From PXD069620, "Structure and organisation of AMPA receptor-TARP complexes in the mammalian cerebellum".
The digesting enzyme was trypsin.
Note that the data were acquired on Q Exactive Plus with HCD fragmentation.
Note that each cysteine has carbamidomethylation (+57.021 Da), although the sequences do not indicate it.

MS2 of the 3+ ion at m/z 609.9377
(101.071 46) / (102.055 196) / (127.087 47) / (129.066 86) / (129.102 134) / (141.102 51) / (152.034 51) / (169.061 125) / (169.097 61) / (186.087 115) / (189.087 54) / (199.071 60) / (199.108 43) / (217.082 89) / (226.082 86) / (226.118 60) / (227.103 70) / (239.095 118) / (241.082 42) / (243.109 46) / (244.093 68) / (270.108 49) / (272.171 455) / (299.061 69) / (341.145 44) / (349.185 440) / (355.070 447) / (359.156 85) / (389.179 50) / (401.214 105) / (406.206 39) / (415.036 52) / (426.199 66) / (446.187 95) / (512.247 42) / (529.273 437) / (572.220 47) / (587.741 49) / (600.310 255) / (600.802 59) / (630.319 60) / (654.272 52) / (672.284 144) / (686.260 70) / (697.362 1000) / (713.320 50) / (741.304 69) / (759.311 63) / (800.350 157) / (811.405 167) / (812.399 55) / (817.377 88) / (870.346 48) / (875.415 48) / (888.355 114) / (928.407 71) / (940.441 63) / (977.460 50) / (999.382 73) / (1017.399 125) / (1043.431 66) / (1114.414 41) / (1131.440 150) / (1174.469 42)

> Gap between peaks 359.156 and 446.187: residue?
The gap equals 87.031 and corresponds to serine (S), which has a residue mass of 87.032.

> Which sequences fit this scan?
DKDSPESEENPAQEPR (firm, 99%)

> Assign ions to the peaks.
697.36 (y6) | 272.17 (y2) | 349.19 (y6^2) | 529.27 (y4) | 600.31 (y5) | 102.06 (imm. E) | 811.41 (y7) | 1131.44 (b10) | 672.28 (b6) | 1017.40 (b9) | 888.36 (b8) | 401.21 (y3) | 446.19 (b4) | 217.08 (int ES) | 226.08 (int EN-18) | 359.16 (b3) | 999.38 (b9-18) | 686.26 (int PESEEN) | 227.10 (b2-17) | 741.30 (b7-18) | 244.09 (int EN) | 426.20 (int PAQE) | 940.44 (y8) | 759.31 (b7) | 169.10 (int PA) | 226.12 (b2-18) | 199.07 (int ES-18) | 189.09 (int ES-28) | 654.27 (b6-18) | 141.10 (int PA-28) | 870.35 (b8-18) | 572.22 (int PESEE) | 101.07 (imm. Q) | 341.15 (b3-18) | 512.25 (y4-17) | 1114.41 (b10-17) | 406.21 (y7^2)
Probable co-eluting peptide: GQGPDEAMDGASGENEHK (3+, m/z 610.25): 186.09 (b2) | 243.11 (b3) | 713.32 (y6) | 800.35 (y7) | 928.41 (y9) | 1043.43 (y10)